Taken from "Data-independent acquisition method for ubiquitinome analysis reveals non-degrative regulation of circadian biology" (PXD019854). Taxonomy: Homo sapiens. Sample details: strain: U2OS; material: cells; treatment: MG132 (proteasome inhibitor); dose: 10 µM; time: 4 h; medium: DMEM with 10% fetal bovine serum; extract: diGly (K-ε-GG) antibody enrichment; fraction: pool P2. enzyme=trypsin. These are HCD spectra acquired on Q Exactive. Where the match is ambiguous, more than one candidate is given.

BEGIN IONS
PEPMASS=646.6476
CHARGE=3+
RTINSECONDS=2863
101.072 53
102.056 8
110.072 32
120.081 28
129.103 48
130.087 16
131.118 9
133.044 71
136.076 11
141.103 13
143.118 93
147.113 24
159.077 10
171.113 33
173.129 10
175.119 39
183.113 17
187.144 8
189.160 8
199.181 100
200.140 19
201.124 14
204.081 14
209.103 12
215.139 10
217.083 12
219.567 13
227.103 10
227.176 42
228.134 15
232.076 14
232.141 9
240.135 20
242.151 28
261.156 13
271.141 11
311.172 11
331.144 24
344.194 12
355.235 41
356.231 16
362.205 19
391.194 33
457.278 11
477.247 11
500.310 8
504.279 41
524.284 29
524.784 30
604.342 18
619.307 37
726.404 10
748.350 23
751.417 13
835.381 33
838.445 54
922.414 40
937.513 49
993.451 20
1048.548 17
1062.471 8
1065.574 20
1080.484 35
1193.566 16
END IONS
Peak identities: y1 +R (175.119) | y3 +SE (391.194) | y4 +I (504.279) | y5 +D (619.307) | y6 +E (748.350) | y7 +S (835.381) | y8 +S (922.414) | y9 +A (993.451) | y10 +S (1080.484) | y11 +L (1193.566) | b2 +GL (171.113) | b3 +C(+57.02) (331.144) | y10-H2O (1062.471) | a2 (143.118) | int. TK(+114.04)L (457.278) | imm E (102.056) | imm C(cam) (133.044)
Top candidate: GLC(+57.02)ATK(+114.04)LSASSEDISER
Reliability: firm, 99%
Modifications: carbamidomethylation on C3 and a diglycine remnant of ubiquitin on K6; Monoisotopic mass: 1936.9160 Da; Error: +2.6 ppm; Bonds covered: 12 of 16; Protein: Mitogen-activated protein kinase kinase kinase 1 (MAP3K1, Q13233); Residues: 914-930; Protein's organism: Homo sapiens; Order not shown by the fragments: G1-L2, A4-K6, S15-E16